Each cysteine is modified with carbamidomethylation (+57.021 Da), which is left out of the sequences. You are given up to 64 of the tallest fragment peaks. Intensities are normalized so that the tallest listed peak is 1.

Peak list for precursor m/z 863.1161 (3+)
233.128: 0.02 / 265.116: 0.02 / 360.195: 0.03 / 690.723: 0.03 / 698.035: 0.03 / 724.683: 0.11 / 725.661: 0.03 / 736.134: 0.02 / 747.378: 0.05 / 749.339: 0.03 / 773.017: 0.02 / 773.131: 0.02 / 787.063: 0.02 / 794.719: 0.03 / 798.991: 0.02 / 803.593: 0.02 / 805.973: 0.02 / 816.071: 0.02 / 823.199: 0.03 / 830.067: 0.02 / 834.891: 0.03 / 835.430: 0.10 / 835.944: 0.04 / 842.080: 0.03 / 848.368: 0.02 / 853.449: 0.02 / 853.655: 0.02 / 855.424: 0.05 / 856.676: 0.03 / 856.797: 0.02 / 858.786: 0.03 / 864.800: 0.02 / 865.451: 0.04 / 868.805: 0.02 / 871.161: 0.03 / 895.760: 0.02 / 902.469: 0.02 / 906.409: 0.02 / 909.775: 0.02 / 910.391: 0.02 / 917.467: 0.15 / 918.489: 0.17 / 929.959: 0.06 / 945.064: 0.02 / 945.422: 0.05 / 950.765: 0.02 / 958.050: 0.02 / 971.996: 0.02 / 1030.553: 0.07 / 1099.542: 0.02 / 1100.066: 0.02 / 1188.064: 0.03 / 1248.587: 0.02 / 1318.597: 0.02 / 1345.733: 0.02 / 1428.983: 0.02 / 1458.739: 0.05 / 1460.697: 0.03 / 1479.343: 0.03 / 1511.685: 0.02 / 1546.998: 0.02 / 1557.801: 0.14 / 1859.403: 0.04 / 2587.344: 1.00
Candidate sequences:
1. TYVTGLFHVDDPLVIGINTDELR (90%)
Modifications: none
Formula: C117H183N29O37
Intensity explained: 45%
Protein: Probable RNA 2'-phosphotransferase (kptA, A0A1R4A9E4)
Taxon: Cuniculiplasma divulgatum
Neutral mass: 2586.326 Da
Residues the ladder does not order: T1-Y2, V3-D11, P12-L13, G16-R23
Fragment annotation: 265.116 is b2, 835.944 is b15²⁺, 917.467 is y8, 1030.553 is y9, 1248.587 is b11, 1458.739 is b13, 1557.801 is b14, 2587.344 is parent

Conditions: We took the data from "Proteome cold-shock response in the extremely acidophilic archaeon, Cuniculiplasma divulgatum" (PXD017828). Taxon: Cuniculiplasma divulgatum. Sample details: strain: S5 (JCM 30642T); material: cells; medium: modified DSMZ medium 88. The proteins underwent trypsin digestion.